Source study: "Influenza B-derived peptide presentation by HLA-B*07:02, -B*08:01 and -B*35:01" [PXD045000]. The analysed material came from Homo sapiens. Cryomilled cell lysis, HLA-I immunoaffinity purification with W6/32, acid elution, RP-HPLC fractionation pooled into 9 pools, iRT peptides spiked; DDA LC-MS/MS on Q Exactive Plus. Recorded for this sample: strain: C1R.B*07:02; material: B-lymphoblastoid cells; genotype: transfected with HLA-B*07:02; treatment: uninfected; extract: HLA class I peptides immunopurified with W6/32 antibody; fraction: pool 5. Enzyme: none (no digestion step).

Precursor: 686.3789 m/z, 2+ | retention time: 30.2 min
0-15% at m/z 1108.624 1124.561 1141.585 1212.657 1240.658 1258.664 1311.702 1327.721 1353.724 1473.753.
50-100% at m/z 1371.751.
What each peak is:
m/z 1371.75: p
m/z 1212.66: a11
m/z 1141.59: b10
m/z 1240.66: b11
m/z 1124.56: b10-NH3
Suggested sequence: RPRTFPQNGSVL 60%